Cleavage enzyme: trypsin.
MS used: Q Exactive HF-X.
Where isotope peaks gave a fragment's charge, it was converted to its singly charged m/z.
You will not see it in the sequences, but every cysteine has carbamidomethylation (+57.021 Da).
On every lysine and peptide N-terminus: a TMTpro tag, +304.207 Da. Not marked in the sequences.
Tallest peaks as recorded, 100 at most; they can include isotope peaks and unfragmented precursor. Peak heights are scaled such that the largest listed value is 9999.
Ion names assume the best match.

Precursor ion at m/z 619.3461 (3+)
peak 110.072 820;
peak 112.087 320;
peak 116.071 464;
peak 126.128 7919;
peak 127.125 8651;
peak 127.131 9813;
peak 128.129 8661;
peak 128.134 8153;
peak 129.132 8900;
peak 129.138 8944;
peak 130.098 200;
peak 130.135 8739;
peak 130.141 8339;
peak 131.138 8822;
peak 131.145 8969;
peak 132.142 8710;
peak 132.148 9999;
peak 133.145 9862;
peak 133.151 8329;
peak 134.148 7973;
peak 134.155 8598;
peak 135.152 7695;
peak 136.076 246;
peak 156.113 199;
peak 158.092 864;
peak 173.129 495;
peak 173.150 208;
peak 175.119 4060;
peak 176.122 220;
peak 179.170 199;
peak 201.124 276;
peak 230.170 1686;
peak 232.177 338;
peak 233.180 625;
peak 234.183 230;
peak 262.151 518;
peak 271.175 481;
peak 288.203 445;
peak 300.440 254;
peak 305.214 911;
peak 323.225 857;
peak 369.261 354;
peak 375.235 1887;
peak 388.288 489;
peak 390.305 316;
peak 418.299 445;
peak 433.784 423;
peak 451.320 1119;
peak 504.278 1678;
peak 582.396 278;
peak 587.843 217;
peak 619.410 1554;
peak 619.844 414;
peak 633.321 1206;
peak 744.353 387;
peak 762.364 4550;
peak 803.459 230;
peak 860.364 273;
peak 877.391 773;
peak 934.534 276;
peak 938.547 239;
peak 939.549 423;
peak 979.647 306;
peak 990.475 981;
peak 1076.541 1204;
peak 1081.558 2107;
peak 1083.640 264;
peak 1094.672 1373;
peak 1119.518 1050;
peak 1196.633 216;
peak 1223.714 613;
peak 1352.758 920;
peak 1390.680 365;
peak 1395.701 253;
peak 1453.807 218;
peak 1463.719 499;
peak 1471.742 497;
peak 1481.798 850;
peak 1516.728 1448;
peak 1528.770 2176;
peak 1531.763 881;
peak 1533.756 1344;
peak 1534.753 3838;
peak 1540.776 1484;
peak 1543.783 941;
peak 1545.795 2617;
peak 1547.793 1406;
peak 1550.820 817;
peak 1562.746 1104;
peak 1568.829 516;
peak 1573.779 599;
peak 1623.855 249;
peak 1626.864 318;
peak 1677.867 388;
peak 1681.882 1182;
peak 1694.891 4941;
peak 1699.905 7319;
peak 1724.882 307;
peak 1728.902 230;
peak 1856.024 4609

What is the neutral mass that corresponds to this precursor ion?
1855.016 Da, i.e. (m/z − 1.00728) × 3.

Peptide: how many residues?
It has 10 residues.

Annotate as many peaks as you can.
Imm-R-NH3	112.087
reporter	126.128
reporter	127.125
reporter	127.131
reporter	128.129
reporter	128.134
reporter	129.132
reporter	129.138
reporter	130.135
reporter	130.141
reporter	131.138
reporter	131.145
reporter	132.142
reporter	132.148
reporter	133.145
reporter	133.151
reporter	134.148
reporter	134.155
reporter	135.152
y1-NH3	158.092
y1	175.119
y1 13C	176.122
y2-NH3	271.175
y2	288.203
intact tag	305.214
b1(2+)	369.261
y3	375.235
b2(2+)	433.784
y4	504.278
y5	633.321
y6-H2O	744.353
y6	762.364
y7-NH3	860.364
y7	877.391
b3	979.647
y8	990.475
b4	1094.672
y9	1119.518
b5	1223.714
b6	1352.758
a7	1453.807
b7	1481.798
b8-H2O	1550.820
b8	1568.829
precursor	1856.024

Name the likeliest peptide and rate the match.
* KELDEEESIR (almost certain)

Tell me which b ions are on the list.
b1, b2, b3, b4, b5, b6, b7 and b8.